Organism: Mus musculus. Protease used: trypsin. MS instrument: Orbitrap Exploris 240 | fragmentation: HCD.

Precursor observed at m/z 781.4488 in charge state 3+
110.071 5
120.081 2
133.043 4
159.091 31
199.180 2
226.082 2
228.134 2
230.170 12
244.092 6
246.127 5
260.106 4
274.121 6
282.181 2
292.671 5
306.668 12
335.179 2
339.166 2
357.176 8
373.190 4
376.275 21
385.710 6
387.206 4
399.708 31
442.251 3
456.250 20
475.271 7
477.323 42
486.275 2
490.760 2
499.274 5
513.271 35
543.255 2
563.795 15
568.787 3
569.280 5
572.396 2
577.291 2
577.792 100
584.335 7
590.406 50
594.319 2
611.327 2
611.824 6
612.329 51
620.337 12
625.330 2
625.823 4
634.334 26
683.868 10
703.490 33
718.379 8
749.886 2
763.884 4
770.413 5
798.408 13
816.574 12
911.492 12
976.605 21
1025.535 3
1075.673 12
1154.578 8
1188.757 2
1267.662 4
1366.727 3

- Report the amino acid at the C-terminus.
  Lysine, K.

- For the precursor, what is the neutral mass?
  M = (m/z − 1.00728) × 3 = 2341.325 Da.

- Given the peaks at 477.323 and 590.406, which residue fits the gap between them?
  Difference 113.083, in line with leucine or isoleucine (L/I) (residue mass 113.084).

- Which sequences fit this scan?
  [TMT6plex]-SGTHWLNEIVC[Carbamidomethyl]LILTK[TMT6plex], 0.99

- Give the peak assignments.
  110.071 immonium H | 133.043 immonium C(cam) | 159.091 immonium W | 226.082 int. NE-H2O | 228.134 int. LN | 230.170 whole tag | 244.092 int. NE | 246.127 int. C[Carbamidomethyl]L-CO | 260.106 int. VC[Carbamidomethyl] | 274.121 int. C[Carbamidomethyl]L | 306.668 b4(2+) | 339.166 int. LNE-H2O | 357.176 int. LNE | 373.190 int. IVC[Carbamidomethyl] | 376.275 y1 | 387.206 int. C[Carbamidomethyl]LI | 399.708 b5(2+) | 456.250 b6(2+) | 475.271 b3 | 477.323 y2 | 486.275 int. IVC[Carbamidomethyl]L | 513.271 b7(2+) | 543.255 int. WLNE | 568.787 b8-H2O(2+) | 569.280 b8-NH3(2+) | 572.396 y3-H2O | 577.792 b8(2+) | 584.335 a4 | 590.406 y3 | 594.319 b4-H2O | 612.329 b4 | 625.330 b9-H2O(2+) | 625.823 b9-NH3(2+) | 634.334 b9(2+) | 683.868 b10(2+) | 703.490 y4 | 763.884 b11(2+) | 770.413 a5 | 798.408 b5 | 816.574 y5 | 911.492 b6 | 976.605 y6 | 1025.535 b7 | 1075.673 y7 | 1154.578 b8 | 1188.757 y8 | 1267.662 b9 | 1366.727 b10